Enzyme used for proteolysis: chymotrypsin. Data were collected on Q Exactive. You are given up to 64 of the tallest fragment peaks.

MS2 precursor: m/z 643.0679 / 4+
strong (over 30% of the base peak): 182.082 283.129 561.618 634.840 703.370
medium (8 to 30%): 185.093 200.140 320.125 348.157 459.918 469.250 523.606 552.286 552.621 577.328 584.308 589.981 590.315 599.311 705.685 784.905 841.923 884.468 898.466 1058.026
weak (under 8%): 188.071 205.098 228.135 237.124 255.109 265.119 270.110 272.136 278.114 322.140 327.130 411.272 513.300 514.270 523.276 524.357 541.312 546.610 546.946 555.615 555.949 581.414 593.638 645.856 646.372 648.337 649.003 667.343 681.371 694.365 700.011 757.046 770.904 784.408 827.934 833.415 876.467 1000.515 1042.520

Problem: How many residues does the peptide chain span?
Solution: Peptide length = 23 residues.

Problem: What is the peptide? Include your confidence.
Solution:
1) DRVAVTGGIRQDHYNIFGDATTY: firm, 99%

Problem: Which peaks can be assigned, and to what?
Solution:
ion	m/z
y1	182.082
y2	283.129
b2	272.136
b5	541.312
b10²⁺	513.300
b11²⁺	577.328
b12²⁺	634.840
b13²⁺	703.370
b13³⁺	469.250
b14²⁺	784.905
b14³⁺	523.606
b15²⁺	841.923
b15³⁺	561.618
b16²⁺	898.466
b16³⁺	599.311
b17³⁺	648.337
b18²⁺	1000.515
b18³⁺	667.343
b19²⁺	1058.026
b19³⁺	705.685
y2-H2O	265.119
b2-NH3	255.109
b7-H2O	681.371
b13-H2O²⁺	694.365
b15-NH3²⁺	833.415
int NI-CO	200.140
int FG	205.098
int NI	228.135
int YN	278.114
int FGD	320.125

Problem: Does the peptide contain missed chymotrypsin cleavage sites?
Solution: No cut occurred after Y14 and F17, so the count is 2.

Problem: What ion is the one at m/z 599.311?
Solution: m/z 599.311, ion b16³⁺, the first 16 residues (DRVAVTGGIRQDHYNI), charge 3+.